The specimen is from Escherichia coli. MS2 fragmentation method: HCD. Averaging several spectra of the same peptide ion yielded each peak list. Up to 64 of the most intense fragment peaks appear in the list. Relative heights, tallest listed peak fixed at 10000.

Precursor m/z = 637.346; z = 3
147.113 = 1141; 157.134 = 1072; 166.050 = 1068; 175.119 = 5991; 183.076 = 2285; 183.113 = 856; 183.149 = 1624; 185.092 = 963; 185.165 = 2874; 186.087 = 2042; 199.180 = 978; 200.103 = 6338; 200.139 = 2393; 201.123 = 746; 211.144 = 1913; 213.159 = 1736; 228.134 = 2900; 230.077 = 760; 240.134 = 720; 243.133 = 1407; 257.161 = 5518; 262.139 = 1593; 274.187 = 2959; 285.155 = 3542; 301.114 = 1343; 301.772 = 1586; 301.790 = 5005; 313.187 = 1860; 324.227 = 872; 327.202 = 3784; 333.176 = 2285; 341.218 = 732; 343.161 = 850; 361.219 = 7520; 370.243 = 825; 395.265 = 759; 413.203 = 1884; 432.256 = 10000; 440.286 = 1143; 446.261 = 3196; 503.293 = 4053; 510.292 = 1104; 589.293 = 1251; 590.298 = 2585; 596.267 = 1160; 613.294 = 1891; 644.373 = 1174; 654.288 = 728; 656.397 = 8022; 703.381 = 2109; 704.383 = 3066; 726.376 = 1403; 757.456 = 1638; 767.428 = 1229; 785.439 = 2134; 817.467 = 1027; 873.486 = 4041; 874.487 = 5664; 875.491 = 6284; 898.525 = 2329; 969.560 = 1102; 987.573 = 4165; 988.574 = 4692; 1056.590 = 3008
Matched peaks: 147.113 (y1), 183.076 (b2-NH3), 200.103 (b2), 262.139 (y2), 301.114 (internal-ADN), 313.187 (b3), 324.227 (internal-PIL), 333.176 (y3), 343.161 (internal-DNL), 395.265 (internal-PILA), 446.261 (y4), 510.292 (internal-PILAD), 596.267 (b6-NH3), 613.294 (b6), 656.397 (y6), 726.376 (b7), 767.428 (y7-H2O), 785.439 (y7), 898.525 (y8), 969.560 (y9), 1056.590 (y10)
Rank 1: AQLADNLQSALEPILADK, very strong, 99%
PTMs: none; Calculated mass: 1909.0157 Da; Matched intensity: 28%; From protein: Cytidine deaminase (cdd, P0ABF6); Location: 10-27; Organism: Escherichia coli; Order not shown by the fragments: A1-Q2, A4-N6, P13-I14